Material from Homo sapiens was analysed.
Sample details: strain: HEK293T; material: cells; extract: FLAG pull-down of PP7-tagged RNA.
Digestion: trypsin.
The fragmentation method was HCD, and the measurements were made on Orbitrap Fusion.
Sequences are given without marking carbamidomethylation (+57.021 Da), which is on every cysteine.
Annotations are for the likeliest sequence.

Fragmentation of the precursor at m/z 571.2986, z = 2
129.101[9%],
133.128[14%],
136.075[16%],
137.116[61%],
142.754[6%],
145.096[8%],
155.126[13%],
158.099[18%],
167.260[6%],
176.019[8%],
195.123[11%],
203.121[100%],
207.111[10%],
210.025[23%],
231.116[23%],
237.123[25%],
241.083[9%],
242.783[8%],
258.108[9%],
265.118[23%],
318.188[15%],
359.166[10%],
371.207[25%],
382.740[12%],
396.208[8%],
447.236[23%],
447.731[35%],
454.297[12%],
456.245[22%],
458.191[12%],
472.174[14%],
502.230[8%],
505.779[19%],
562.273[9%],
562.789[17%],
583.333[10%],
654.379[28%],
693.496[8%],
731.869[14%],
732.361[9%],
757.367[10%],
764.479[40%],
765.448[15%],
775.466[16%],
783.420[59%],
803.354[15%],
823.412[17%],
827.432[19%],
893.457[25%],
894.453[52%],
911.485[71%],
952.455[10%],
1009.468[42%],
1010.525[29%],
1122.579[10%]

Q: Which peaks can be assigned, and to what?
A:
y1 +K[Label:13C(6)15N(2)]	155.126
y2 +Y	318.188
y3 +K[Label:13C(6)15N(2)]	454.297
y4 +E	583.333
y5 +A	654.379
y6 +E	783.420
y7 +Q	911.485
y7++	456.245
y8++ +V	505.779
b2 +MV	231.116
y1-H2O	137.116
y7-H2O	893.457
y7-NH3	894.453
y7-H2O++	447.236
y7-NH3++	447.731
a2	203.121
p-NH3++	562.789
internal QE	258.108
internal QEAE	458.191
immonium Y	136.075

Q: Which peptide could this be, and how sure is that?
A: MVQEAEK[Label:13C(6)15N(2)]YK[Label:13C(6)15N(2)], very high

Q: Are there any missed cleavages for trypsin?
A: No site was missed.

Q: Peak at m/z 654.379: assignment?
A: Peak at m/z 654.379, assigned y5: the last 5 residues (AEKYK), charge 1+.

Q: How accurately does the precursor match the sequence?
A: The calculated value is m/z 571.2983, and the resulting error is +0.6 ppm.